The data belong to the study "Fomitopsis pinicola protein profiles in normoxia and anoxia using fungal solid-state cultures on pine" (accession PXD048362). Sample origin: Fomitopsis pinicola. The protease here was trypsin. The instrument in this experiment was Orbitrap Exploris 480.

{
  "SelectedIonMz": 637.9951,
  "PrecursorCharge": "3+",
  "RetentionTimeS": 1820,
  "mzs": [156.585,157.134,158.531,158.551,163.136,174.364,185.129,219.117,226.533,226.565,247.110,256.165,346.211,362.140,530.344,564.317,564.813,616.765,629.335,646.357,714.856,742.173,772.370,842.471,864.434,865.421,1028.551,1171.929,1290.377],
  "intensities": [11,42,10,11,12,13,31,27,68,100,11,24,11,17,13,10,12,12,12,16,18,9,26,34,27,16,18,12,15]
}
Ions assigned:
mz,ion
530.34,y5
714.86,y14^2
772.37,y15^2
864.43,y17^2
185.13,b2
256.17,b3
157.13,a2
Best candidate: AIALDGTC(+57.02)TGEHGVGLGKR, 0.90
Modified residues: carbamidomethylation on C8
Elemental formula: C79H134N26O27S
Precursor error: +0.1 ppm
Backbone bonds with an ion: 5 of 18
Measured neutral mass: 1910.963 Da
Stretches of unproven order: A1-I2, G6-V14, G15-R19